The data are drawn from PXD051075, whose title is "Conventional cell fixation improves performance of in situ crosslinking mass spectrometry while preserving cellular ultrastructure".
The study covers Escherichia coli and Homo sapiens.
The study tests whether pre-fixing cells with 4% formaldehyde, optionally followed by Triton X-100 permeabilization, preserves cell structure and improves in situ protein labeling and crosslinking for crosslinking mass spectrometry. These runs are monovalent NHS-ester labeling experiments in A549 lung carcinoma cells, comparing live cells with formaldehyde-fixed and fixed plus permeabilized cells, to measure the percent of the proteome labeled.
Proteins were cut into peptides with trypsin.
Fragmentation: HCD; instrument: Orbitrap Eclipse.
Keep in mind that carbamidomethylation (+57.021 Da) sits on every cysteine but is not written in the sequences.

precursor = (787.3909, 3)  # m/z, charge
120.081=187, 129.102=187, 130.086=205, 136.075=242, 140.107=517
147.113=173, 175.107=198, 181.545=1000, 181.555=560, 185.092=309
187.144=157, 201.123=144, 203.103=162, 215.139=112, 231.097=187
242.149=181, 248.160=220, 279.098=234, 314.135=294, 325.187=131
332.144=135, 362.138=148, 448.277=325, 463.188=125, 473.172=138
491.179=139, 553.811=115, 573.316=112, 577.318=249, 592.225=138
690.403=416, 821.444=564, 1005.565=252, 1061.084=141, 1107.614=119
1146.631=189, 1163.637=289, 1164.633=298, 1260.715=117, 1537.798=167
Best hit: TTEMETIYDLGTK(prop)MIESLTK
Confidence: 0.90
Mods: propionylation on K13; Mass error: -1.3 ppm; Share of listed intensity explained: 64%; Cleavages seen: 13 of 19; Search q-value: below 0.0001; From protein: RuvB-like 2 (RUVBL2, Q9Y230); Protein positions: 165-184; Measured neutral mass: 2359.151 Da; Stretches of unproven order: T6-L10, S17-L18
Fragment assignments: 129.10 (y1-H2O); 130.09 (y1-NH3); 136.08 (imm(Y)); 147.11 (y1); 175.11 (a2); 185.09 (b2-H2O); 187.14 (int TI-CO); 201.12 (int SL); 203.10 (b2); 215.14 (int TI); 231.10 (int TE); 248.16 (y2); 279.10 (int YD); 314.14 (b3-H2O); 332.14 (b3); 362.14 (int TEM); 448.28 (y4); 463.19 (b4); 491.18 (int TEME); 553.81 (y9++); 573.32 (y10-H2O++); 577.32 (y5); 592.23 (b5); 690.40 (y6); 821.44 (y7); 1005.57 (y8); 1163.64 (y10); 1164.63 (y10 iso1)